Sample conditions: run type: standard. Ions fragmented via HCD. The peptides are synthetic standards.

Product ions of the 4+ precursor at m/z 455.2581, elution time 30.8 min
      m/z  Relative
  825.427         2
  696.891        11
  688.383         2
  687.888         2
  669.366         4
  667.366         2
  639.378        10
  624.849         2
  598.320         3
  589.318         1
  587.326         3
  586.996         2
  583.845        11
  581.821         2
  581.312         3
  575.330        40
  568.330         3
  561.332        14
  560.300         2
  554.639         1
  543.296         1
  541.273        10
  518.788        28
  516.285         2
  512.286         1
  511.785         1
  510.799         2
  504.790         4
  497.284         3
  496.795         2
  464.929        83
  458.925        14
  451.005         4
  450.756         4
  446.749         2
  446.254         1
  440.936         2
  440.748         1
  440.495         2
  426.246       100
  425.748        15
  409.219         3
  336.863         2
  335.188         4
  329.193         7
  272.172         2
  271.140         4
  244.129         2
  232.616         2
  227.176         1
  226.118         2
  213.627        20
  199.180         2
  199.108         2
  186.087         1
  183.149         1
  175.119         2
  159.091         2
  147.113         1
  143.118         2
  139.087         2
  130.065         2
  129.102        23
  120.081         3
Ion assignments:
  175.119 y1
  272.172 y2
  329.193 y3
  426.246 y4
  213.627 y4²⁺
  541.273 y5
  271.140 y5²⁺
  669.366 y6
  335.188 y6²⁺
  554.639 y14³⁺
  425.748 b7²⁺
  518.788 b8²⁺
  575.330 b9²⁺
  639.378 b10²⁺
  696.891 b11²⁺
  464.929 b11³⁺
  497.284 b12³⁺
  516.285 b13³⁺
  409.219 y4-NH3
  687.888 b11-H2O²⁺
  688.383 b11-NH3²⁺
  450.756 p-H2O⁴⁺
  451.005 p-NH3⁴⁺
  244.129 internal KD
  543.296 internal WLKD
  159.091 W immonium
Best candidate: RPRPLTEWLKDPGPR (secure, 99%)
Modified residues: none; Calculated monoisotopic mass: 1817.0060 Da; Precursor mass error: -1.5 ppm; Matched intensity: 74%